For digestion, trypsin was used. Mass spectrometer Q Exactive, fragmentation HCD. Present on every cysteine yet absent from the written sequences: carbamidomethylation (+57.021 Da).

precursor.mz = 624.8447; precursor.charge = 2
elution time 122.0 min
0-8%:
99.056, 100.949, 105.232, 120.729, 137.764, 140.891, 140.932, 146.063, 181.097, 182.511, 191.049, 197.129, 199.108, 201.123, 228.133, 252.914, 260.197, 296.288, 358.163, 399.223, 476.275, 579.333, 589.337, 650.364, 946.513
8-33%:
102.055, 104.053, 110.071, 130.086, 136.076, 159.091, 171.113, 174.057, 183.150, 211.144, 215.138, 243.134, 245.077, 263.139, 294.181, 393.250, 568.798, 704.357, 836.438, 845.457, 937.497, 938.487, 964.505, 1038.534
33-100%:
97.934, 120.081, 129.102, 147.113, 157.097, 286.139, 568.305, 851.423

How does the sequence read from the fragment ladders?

Precursor: m/z 624.8447; charge: 2+; neutral mass: 1247.675 Da.

y fragments, read from the C-terminus, starting with one water and one proton (19.018):
y1 147.113: +128.095 = K
y2 294.181: +147.068 = F
y3 393.250: +99.069 = V
y4 579.333: +186.083 = W
y5 650.364: +71.031 = A
y6 836.438: +186.074 = W
y7 937.497: +101.059 = T
y8 1038.534: +101.037 = T
Intact peptide (MH+) less the final y ion: 210.15 = a mass that would fit L/I + P

Sequence with mass gaps: <gap 210.15>TTWAWVFK.

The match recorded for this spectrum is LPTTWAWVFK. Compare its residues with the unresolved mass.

LP weighs 210.137, for the gap of 210.15.
Calculated mass 1247.670 Da; observed 1247.675 Da.

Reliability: secure
Explained peaks:
| m/z | ion |
|---|---|
| 120.081 | immonium F |
| 129.102 | y1-H2O |
| 130.086 | y1-NH3 |
| 147.113 | y1 |
| 159.091 | immonium W |
| 183.150 | a2 |
| 211.144 | b2 |
| 294.181 | y2 |
| 393.250 | y3 |
| 568.305 | y9++ |
| 579.333 | y4 |
| 650.364 | y5 |
| 836.438 | y6 |
| 937.497 | y7 |
| 1038.534 | y8 |